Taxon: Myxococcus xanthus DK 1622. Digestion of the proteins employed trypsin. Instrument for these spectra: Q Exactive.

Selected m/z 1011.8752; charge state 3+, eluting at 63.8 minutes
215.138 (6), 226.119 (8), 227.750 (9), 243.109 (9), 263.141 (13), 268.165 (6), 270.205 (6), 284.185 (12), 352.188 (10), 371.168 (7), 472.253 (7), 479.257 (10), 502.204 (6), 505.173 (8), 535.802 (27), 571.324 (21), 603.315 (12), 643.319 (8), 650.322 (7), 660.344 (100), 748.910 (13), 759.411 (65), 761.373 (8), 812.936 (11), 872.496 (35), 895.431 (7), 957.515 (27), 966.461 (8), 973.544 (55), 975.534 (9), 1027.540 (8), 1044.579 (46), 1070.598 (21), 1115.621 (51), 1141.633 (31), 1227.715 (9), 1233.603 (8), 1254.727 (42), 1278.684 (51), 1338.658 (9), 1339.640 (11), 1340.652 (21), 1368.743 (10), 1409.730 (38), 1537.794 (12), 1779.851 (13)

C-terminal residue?
It is arginine (R).

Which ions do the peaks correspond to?
  603.315 y5
  660.344 y6 +G
  759.411 y7 +V
  872.496 y8 +L
  973.544 y9 +T
  1044.579 y10 +A
  1115.621 y11 +A
  1278.684 y12 +Y
  1409.730 y13 +M
  1537.794 y14 +Q
  1779.851 y16 +NQ
  957.515 b9
  479.257 b9(2+)
  1070.598 b10 +L
  535.802 b10(2+)
  1141.633 b11 +A
  571.324 b11(2+)
  1254.727 b12 +I
  1368.743 b13 +N
  748.910 b14(2+) +Q
  812.936 b15(2+) +Q
  472.253 y4-NH3
  643.319 y6-NH3
  1027.540 y10-NH3
  215.138 int TL
  243.109 int NQ
  371.168 int NQQ
  502.204 int NQQM

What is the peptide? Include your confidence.
1) AFRAPTLAELAINQQMYAATLVGNSNLR | fairly confident

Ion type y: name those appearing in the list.
y5, y6, y7, y8, y9, y10, y11, y12, y13, y14 and y16.

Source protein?
TonB dependent receptor (MXAN_4559, Q1D3P6), residues 690 to 717.

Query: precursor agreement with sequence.
m/z calculated: 1011.8695. Resulting error: +5.7 ppm.